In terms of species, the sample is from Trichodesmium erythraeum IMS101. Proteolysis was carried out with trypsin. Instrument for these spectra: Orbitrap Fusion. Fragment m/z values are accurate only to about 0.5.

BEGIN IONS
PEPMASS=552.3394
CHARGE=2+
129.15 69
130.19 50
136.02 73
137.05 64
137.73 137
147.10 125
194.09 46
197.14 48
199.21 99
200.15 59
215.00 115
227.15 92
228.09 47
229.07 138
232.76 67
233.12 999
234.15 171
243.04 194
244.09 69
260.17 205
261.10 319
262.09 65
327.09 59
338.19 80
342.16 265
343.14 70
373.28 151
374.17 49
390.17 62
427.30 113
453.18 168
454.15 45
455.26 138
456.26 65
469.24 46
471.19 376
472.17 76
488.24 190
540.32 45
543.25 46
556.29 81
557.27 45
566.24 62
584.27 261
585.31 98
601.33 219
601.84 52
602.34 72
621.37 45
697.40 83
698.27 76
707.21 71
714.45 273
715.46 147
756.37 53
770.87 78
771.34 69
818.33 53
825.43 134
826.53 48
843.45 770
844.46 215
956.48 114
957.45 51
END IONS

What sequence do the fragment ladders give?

The precursor appears at m/z 552.3394 with charge 2+; its neutral mass is 1102.664 Da.

y ions: C-terminus first, starting mass water plus a proton (19.018):
y1 147.10: +128.08 = K/Q
y2 260.17: +113.07 = L/I
y3 373.28: +113.11 = L/I
y4 488.24: +114.96 = D
y5 601.33: +113.09 = L/I
y6 714.45: +113.12 = L/I
y7 843.45: +129.00 = E
y8 956.48: +113.03 = L/I
Subtract the last y ion from the whole peptide (MH+): 147.19 = F

Beginning at a proton (1.007), read the b ions from the N-terminus:
b2 261.10: +260.09 = possibly E + M, or F + L/I, or L/I + M(+15.99), or P + Y
b3 390.17: +129.07 = E
b ion 844.46: +454.29 = a gap that this step does not resolve
Beyond the last b ion, up to the whole peptide (MH+, less water): 241.20 = possibly K/Q + L/I

matched_peptide = FLEILDILK; calculated_mass = 1102.664 Da. These steps cannot tell L from I or K from Q.

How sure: 99%
Matched peaks: y1 +K 147.10, y2 +L 260.17, y3 +I 373.28, y4 +D 488.24, y5 +L 601.33, y6 +I 714.45, y7 +E 843.45, y8 +L 956.48, b2 +FL 261.10, b3 +E 390.17, b7 844.46, y1-H2O 129.15, y4-NH3 471.19, y5-NH3 584.27, y6-NH3 697.40, y7-H2O 825.43, a2 233.12, b2-H2O or y2-NH3 243.04, precursor-H2O(2+) 543.25, y3 isotope 374.17, y4-NH3 isotope 472.17, y5-NH3 isotope 585.31, y6 isotope 715.46